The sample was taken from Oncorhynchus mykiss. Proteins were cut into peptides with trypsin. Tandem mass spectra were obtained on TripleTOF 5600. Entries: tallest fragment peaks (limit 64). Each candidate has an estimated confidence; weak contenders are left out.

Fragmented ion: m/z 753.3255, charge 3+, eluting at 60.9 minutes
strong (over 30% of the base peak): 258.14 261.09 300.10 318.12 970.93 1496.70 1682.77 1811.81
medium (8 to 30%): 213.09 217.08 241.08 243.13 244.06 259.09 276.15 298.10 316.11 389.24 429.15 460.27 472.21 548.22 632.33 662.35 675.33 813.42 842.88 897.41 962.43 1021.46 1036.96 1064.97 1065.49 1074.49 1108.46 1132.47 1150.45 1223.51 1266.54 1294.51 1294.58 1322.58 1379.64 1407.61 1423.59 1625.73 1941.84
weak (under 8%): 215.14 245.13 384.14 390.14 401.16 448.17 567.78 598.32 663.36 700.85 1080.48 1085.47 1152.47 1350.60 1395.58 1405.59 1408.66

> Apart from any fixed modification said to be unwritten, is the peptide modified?
Negative.

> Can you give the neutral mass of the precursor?
Computed: 2256.955 Da. Method: (m/z − 1.00728) × 3.

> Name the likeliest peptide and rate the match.
EGMEEGEFSEAREDMAALEK - 99%

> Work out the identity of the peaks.
int(EE-H2O) (241.08), y2-H2O+ (258.14), int(EE) (259.09), y2+ (276.15), int(EEG-H2O) (298.10), b3-H2O+ (300.10), int(EEG) (316.11), b3+ (318.12), y3+ (389.24), b4-H2O+ (429.15), y4+ (460.27), y6+ (662.35), y12++ (675.33), y16-H2O++ (897.41), y17-NH3++ (962.43), y17++ (970.93), y19++ (1064.97), y13+ (1496.70), y14+ (1625.73), y15+ (1682.77), y16+ (1811.81)